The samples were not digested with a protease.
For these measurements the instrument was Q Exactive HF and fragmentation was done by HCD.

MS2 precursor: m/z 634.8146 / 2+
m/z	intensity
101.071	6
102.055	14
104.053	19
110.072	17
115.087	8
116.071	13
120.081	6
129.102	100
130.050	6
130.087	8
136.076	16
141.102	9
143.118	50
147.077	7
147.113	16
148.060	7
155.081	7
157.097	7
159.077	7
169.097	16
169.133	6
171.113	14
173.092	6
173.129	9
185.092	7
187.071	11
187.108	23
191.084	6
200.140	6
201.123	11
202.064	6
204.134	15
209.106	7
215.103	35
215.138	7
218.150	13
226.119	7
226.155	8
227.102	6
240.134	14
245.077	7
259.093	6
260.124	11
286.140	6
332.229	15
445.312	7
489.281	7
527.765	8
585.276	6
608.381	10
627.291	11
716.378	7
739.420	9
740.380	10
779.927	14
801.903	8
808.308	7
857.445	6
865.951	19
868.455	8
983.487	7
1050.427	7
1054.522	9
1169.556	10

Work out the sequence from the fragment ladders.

Precursor m/z 634.8146, charge 2+, neutral mass 1267.615 Da.

y ions read from the C-terminal end; the starting point is water plus a proton (19.018):
y1 147.113: +128.095 = K
y2 204.134: +57.021 = G
y3 332.229: +128.095 = K
y4 445.312: +113.083 = L/I
y5 608.381: +163.069 = Y
y6 739.420: +131.039 = M
y7 868.455: +129.035 = E
y8 983.487: +115.032 = D
y9 1054.522: +71.035 = A
y10 1169.556: +115.034 = D
MH+ - last y ion: 99.07 = V

Take a proton (1.007) as the start and read the b series from the N-terminus:
b2 215.103: +214.096 = tentatively D + V, order unknown
b3 286.140: +71.037 = A

Matched to VDADEMYLKGK, 1267.612 Da calc. Note that the steps do not separate L from I.

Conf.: 0.99
Annotation: 102.055 (immonium E), 104.053 (immonium M), 129.102 (y1-18), 130.087 (y1-17), 136.076 (immonium Y), 147.113 (y1), 187.108 (a2), 204.134 (y2), 215.103 (b2), 286.140 (b3), 332.229 (y3), 445.312 (y4), 527.765 (y9^2), 585.276 (y10^2), 608.381 (y5), 739.420 (y6), 868.455 (y7), 983.487 (y8), 1054.522 (y9), 1169.556 (y10)